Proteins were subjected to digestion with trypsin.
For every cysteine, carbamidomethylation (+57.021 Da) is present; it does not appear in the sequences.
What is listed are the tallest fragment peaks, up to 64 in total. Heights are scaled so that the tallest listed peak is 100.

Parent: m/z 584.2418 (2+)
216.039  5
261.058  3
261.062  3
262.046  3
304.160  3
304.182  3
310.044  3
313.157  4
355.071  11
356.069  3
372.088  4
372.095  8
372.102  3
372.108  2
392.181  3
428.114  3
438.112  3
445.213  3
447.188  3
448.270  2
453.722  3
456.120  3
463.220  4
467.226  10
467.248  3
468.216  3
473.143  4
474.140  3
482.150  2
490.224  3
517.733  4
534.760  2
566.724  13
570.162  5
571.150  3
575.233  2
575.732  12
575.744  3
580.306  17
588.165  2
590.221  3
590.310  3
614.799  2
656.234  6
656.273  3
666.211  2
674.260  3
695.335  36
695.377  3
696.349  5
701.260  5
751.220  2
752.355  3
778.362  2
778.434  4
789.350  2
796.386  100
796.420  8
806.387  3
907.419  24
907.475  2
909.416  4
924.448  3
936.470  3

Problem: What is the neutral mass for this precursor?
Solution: Computed: 1166.469 Da. Method: (m/z − 1.00728) × 2.

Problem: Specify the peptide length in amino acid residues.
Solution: It has 8 residues.

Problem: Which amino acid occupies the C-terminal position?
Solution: Arginine (R)

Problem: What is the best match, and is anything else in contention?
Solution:
1. Y[Phospho]QTDLYER - 0.99

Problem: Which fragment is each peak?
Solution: 216.039 a1, 304.160 y2, 355.071 b2-17, 372.095 b2, 392.181 DLY internal, 453.722 y7-18^2+, 456.120 b3-17, 467.226 y3, 473.143 b3, 570.162 b4-18, 571.150 b4-17, 575.233 precursor-18^2+, 575.732 precursor-17^2+, 580.306 y4, 588.165 b4, 695.335 y5, 701.260 b5, 778.362 y6-18, 796.386 y6, 907.419 y7-17, 924.448 y7

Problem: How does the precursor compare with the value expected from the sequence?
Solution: Compared with the calculated m/z (584.2395), the error amounts to +3.9 ppm.

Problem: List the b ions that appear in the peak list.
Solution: b2, b3, b4 and b5.

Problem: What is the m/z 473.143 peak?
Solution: What appears at m/z 473.143 is b3, namely the first 3 residues (YQT), charge 1+.

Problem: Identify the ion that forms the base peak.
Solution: The peak at m/z 796.386 comes from y6, that is, the last 6 residues (TDLYER), charge 1+.